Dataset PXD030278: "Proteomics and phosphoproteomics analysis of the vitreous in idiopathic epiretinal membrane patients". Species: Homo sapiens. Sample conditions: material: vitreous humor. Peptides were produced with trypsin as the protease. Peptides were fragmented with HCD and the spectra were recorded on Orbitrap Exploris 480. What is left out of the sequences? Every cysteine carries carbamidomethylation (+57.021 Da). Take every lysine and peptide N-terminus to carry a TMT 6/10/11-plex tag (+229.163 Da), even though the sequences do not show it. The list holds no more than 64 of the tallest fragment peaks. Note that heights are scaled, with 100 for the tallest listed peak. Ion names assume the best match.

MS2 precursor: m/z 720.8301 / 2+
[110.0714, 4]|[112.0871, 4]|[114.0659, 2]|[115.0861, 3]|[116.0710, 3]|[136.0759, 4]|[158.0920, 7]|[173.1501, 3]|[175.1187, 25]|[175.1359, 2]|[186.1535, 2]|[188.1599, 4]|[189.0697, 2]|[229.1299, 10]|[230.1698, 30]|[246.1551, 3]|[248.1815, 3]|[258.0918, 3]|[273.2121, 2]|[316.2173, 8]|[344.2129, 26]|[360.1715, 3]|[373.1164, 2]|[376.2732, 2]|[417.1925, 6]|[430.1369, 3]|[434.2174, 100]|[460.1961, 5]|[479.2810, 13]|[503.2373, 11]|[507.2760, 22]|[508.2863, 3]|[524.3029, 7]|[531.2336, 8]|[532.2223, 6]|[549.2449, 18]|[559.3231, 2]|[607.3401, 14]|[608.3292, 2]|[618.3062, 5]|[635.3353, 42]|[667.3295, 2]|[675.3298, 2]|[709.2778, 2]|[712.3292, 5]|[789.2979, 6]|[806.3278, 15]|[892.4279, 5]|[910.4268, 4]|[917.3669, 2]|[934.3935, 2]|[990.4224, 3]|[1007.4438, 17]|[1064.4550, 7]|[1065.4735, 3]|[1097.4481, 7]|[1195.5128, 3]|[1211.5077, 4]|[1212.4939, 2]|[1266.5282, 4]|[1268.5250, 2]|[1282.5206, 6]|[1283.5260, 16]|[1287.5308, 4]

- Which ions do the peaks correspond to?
  y1	175.1187
y2	246.1551
y4	434.2174
y5	549.2449
y6	709.2778
y7	806.3278
y8	934.3935
y9	1097.4481
b1	344.2129
b2	507.2760
b3	635.3353
b6	1007.4438
b8	1195.5128
y1-NH3	158.0920
y2-NH3	229.1299
y3-NH3	360.1715
y4-NH3	417.1925
y5-NH3	532.2223
y7-NH3	789.2979
y8-NH3	917.3669
b3-NH3	618.3062
b6-NH3	990.4224
a1	316.2173
a2	479.2810
a3	607.3401
GM internal	189.0697
PC internal	258.0918
PCN[Deamidated] internal	373.1164
PCN[Deamidated]G internal	430.1369
imm. R-NH3	112.0871
imm. Y	136.0759
whole tag	230.1698

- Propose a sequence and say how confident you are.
  NYQPCN[Deamidated]GMAR, probability 99%